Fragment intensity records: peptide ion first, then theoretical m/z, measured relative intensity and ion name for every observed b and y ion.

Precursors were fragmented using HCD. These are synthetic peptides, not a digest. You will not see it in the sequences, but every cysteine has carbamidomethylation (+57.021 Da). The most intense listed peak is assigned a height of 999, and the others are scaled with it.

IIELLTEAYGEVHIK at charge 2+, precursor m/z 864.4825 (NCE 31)
356.218 999 "b3"
227.175 669 "b2"
469.302 430 "b4"
397.256 280 "y3"
1146.579 270 "y10"
682.388 260 "y6"
845.452 240 "y7"
916.489 180 "y8"
1045.531 160 "y9"
1259.663 160 "y11"
496.324 140 "y4"
147.113 80 "y1"
260.197 70 "y2"
582.386 50 "b5"

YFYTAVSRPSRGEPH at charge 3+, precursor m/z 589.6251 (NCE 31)
728.868 999 "y13^2+"
647.337 300 "y12^2+"
802.402 280 "y14^2+"
311.139 130 "b2"
596.813 100 "y11^2+"
156.077 70 "y1"
253.130 50 "y2"
561.294 50 "y10^2+"
757.873 40 "b13^2+"
511.760 20 "y9^2+"
779.379 20 "y7"

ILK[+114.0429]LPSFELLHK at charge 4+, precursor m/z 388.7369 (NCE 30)
469.313 999 "b3"
284.172 989 "y2"
485.771 939 "y8^2+"
873.483 809 "y7"
639.382 599 "y5"
786.451 549 "y6"
510.340 410 "y4"
397.256 360 "y3"
147.113 340 "y1"
227.175 320 "b2"
970.536 320 "y8"
235.160 260 "b3^2+"
324.183 240 "y8^3+"
393.729 180 "y6^2+"
437.245 170 "y7^2+"
542.313 130 "y9^2+"
582.397 110 "b4"

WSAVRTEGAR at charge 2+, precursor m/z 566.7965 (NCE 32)
175.119 999 "y1"
303.178 999 "y3"
533.268 500 "y5"
830.416 500 "b7"
958.474 500 "b9"
274.119 250 "b2"

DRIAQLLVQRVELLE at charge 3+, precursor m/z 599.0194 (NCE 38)
711.415 999 "b12^2+"
148.060 470 "y1"
697.399 430 "b6"
767.957 260 "b13^2+"
584.315 160 "b5"
261.145 150 "y2"
597.359 110 "b10^2+"
985.568 80 "y8"
824.499 60 "b14^2+"
646.893 50 "b11^2+"
886.499 50 "y7"
456.257 40 "b4"
272.135 30 "b2"
292.661 30 "b5^2+"
349.203 20 "b6^2+"
385.219 20 "b3"
670.401 20 "y11^2+"
758.441 20 "y6"
909.552 20 "b8"
405.745 10 "b7^2+"
1037.610 10 "b9"
1098.652 10 "y9"

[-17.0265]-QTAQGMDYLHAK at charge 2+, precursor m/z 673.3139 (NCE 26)
934.445 999 "y8"
469.204 450 "b5"
746.383 410 "y6"
355.209 340 "y3"
218.150 250 "y2"
631.356 250 "y5"
877.424 230 "y7"
412.183 220 "b4"
531.755 160 "y9^2+"
468.293 140 "y4"
567.274 140 "y10^2+"
715.272 120 "b7"
147.113 110 "y1"
1128.478 110 "b10"
284.124 90 "b3"
600.245 80 "b6"
467.726 50 "y8^2+"
1199.515 50 "b11"
1062.504 40 "y9"
878.335 30 "b8"
213.087 20 "b2"
617.798 10 "y11^2+"
991.419 10 "b9"